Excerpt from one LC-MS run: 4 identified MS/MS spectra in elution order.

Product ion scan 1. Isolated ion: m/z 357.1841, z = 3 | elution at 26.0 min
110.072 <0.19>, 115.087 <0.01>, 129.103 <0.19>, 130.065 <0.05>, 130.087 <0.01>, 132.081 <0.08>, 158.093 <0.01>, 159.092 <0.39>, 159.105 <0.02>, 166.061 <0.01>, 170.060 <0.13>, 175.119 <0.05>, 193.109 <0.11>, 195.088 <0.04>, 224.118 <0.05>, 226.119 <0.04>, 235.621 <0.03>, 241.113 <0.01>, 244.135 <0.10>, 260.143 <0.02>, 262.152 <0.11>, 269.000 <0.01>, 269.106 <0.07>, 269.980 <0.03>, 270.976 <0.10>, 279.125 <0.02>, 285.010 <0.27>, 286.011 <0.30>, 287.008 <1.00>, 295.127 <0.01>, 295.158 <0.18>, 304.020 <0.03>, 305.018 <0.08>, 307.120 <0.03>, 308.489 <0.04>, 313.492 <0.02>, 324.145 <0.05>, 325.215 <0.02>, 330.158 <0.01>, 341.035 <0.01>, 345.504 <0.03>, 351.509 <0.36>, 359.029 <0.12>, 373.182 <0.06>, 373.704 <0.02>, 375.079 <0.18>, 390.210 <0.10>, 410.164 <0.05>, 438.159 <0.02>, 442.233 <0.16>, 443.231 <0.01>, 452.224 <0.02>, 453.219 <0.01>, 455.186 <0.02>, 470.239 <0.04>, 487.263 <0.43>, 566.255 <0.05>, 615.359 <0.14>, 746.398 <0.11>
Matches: {"WHMKPQSR": 0.99}
Modifications: none | Taxon: Homo sapiens
Labelled peaks: 110.072 (imm(H)), 158.093 (y1-NH3), 159.092 (imm(W)), 175.119 (y1), 226.119 (internal-PQ), 235.621 (y4-NH3++), 241.113 (internal-HM-CO), 244.135 (y4++), 260.143 (internal-MK), 262.152 (y2), 269.106 (internal-HM), 295.158 (y7+++), 324.145 (b2), 351.509 (prec-NH3+++), 373.182 (y3-NH3), 373.704 (y6++), 390.210 (y3), 442.233 (y7++), 455.186 (b3), 470.239 (y4-NH3), 487.263 (y4), 566.255 (b4-NH3), 615.359 (y5), 746.398 (y6)

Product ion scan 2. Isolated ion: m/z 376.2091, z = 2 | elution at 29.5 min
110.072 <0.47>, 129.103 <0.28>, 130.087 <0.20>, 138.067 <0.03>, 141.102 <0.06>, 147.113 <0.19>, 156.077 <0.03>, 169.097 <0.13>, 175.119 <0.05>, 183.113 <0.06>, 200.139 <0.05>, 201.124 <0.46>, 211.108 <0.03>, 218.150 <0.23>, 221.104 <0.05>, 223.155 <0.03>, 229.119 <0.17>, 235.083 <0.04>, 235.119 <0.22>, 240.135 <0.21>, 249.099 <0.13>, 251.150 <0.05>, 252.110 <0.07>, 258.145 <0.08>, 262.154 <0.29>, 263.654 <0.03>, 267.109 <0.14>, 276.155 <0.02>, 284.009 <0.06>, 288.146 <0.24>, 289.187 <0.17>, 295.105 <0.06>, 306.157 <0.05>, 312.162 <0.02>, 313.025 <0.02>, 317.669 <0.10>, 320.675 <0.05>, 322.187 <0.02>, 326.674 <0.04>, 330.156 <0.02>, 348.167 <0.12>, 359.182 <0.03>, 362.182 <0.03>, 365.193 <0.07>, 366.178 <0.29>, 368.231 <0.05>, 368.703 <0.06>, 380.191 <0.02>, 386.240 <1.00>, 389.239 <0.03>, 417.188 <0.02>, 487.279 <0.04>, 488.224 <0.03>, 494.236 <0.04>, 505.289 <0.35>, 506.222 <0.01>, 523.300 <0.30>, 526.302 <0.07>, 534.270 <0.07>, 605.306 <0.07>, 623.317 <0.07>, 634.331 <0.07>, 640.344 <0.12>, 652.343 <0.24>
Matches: {"VEHPAAK": 0.99}
Modifications: none | Taxon: Homo sapiens
Labelled peaks: 110.072 (imm(H)), 129.103 (y1-H2O), 130.087 (y1-NH3), 141.102 (internal-PA-CO), 147.113 (y1), 169.097 (internal-PA), 200.139 (y2-H2O), 201.124 (a2), 211.108 (b2-H2O), 218.150 (y2), 229.119 (b2), 235.119 (internal-HP), 240.135 (internal-PAA), 249.099 (internal-EH-H2O), 262.154 (y5++), 267.109 (internal-EH), 289.187 (y3), 306.157 (internal-HPA), 317.669 (y6-H2O++), 326.674 (y6++), 348.167 (b3-H2O), 366.178 (b3), 368.231 (y4-H2O), 386.240 (y4), 523.300 (y5), 534.270 (b5), 605.306 (b6), 634.331 (y6-H2O), 652.343 (y6)

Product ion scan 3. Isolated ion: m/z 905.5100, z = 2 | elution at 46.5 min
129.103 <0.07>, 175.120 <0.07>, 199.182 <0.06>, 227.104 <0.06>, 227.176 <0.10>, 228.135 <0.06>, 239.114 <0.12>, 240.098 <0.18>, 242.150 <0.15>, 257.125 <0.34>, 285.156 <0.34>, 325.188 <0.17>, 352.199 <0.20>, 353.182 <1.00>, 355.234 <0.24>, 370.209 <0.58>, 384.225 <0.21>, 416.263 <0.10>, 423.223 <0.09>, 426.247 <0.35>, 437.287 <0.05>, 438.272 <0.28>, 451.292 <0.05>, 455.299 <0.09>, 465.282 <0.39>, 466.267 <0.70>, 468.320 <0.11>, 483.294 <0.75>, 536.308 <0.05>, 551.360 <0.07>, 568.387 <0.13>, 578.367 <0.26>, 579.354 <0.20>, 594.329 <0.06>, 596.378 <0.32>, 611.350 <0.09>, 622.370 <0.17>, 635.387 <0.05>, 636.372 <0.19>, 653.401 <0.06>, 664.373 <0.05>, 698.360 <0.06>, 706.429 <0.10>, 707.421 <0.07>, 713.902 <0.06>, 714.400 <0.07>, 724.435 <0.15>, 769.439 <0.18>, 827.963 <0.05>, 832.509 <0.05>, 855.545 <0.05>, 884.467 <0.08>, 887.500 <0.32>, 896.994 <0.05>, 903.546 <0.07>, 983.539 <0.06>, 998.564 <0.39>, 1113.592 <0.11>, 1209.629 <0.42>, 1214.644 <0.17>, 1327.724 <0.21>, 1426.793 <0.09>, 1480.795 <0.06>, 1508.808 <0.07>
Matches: {"GVQVVITDPEKLDQIR": 0.99}
Modifications: none | Taxon: Homo sapiens
Labelled peaks: 129.103 (a2), 175.120 (y1), 227.104 (internal-PE), 228.135 (internal-VQ), 242.150 (internal-QI), 285.156 (b3), 384.225 (b4), 416.263 (y3), 455.299 (a5), 465.282 (b5-H2O), 466.267 (b5-NH3), 483.294 (b5), 568.387 (a6), 578.367 (b6-H2O), 579.354 (b6-NH3), 596.378 (b6), 664.373 (y11++), 713.902 (y12++), 714.400 (y12++ 13C), 896.994 (prec-NH3++), 998.564 (y8), 1113.592 (y9), 1214.644 (y10), 1327.724 (y11), 1426.793 (y12)
Another precursor seems to contribute: VPRPPATLASSM(ox)GNLPEVDFPVPPGR, charge 3, m/z 906.48; its peaks: 426.247 (y4), 622.370 (y6), 769.439 (y7), 832.509 (b8), 884.467 (y8), 903.546 (b9), 983.539 (y9), 1209.629 (y11)

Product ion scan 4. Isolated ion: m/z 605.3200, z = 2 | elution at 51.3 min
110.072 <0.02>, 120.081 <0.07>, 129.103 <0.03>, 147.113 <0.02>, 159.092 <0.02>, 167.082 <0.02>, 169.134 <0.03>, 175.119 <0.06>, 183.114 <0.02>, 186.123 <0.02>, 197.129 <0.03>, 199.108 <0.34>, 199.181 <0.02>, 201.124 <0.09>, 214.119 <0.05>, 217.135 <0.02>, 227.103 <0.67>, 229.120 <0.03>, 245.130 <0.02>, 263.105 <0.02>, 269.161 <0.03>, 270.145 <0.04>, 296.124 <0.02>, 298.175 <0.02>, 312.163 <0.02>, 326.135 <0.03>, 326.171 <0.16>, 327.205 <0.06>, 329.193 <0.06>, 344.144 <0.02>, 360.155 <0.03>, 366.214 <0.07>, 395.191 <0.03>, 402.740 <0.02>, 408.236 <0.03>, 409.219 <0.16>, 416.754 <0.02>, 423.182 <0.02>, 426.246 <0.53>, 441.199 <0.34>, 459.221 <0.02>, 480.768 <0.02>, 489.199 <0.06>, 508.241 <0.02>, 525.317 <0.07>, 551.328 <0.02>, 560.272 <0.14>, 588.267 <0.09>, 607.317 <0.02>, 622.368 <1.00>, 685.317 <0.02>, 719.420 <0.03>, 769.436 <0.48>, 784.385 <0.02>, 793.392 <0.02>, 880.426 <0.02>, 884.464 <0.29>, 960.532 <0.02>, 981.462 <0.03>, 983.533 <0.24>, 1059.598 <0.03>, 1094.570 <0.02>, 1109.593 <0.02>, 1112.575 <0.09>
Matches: {"PEVDFPVPPGR": 0.99}
Modifications: none | Taxon: Homo sapiens
Labelled peaks: 120.081 (imm(F)), 169.134 (internal-PV-CO), 175.119 (y1), 197.129 (internal-PV), 199.108 (a2), 201.124 (internal-EV-CO), 217.135 (internal-FP-CO), 227.103 (b2), 229.120 (internal-EV), 245.130 (internal-FP), 263.105 (internal-DF), 298.175 (a3), 312.163 (y3-NH3), 326.135 (internal-EVD-H2O), 326.171 (b3), 329.193 (y3), 344.144 (internal-EVD), 360.155 (internal-DFP), 408.236 (y4-H2O), 409.219 (y4-NH3), 426.246 (y4), 441.199 (b4), 459.221 (internal-VDFP), 525.317 (y5), 560.272 (a5), 588.267 (b5), 622.368 (y6), 685.317 (b6), 769.436 (y7), 784.385 (b7), 884.464 (y8), 983.533 (y9), 1094.570 (y10-H2O), 1112.575 (y10)

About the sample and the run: The sample comes from Homo sapiens. Fragmentation = HCD.